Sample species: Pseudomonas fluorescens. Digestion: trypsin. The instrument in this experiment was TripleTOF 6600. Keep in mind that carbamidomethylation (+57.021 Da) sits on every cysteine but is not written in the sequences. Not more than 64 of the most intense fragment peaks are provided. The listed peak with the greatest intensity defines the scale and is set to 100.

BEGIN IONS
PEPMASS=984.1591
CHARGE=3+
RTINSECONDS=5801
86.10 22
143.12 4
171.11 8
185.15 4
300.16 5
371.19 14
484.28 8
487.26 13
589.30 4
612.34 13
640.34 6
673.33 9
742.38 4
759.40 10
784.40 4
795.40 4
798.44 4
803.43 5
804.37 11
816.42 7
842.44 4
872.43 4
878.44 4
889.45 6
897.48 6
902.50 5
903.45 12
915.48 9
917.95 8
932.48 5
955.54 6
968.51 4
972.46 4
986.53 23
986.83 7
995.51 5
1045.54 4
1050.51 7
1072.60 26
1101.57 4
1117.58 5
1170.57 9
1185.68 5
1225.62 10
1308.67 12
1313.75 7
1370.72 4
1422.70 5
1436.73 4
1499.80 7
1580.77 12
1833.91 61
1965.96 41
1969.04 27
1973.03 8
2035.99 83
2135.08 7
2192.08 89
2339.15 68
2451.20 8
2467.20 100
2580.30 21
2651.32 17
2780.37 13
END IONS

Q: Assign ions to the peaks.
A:
| m/z | ion |
|---|---|
| 487.26 | y5 |
| 673.33 | y7 |
| 804.37 | y8 |
| 903.45 | y9 |
| 1050.51 | y10 |
| 1580.77 | y15 |
| 1833.91 | y17 |
| 2035.99 | y19 |
| 2135.08 | y20 |
| 2192.08 | y21 |
| 2339.15 | y22 |
| 2467.20 | y23 |
| 2580.30 | y24 |
| 2651.32 | y25 |
| 2780.37 | y26 |
| 171.11 | b2 |
| 300.16 | b3 |
| 371.19 | b4 |
| 484.28 | b5 |
| 612.34 | b6 |
| 759.40 | b7 |
| 816.42 | b8 |
| 915.48 | b9 |
| 986.53 | b10 |
| 1117.58 | b11 |
| 1370.72 | b13 |
| 742.38 | b7-17 |
| 897.48 | b9-18 |
| 968.51 | b10-18 |
| 143.12 | a2 |
| 86.10 | immonium L/I |

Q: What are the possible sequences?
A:
  AVEALQFGVAMPRPGYNVFVMGEPGTGR (almost certain, 99%)

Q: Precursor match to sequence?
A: Since the calculated m/z is 984.1616, the error works out to -2.5 ppm.

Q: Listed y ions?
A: y5, y7, y8, y9, y10, y15, y17, y19, y20, y21, y22, y23, y24, y25 and y26.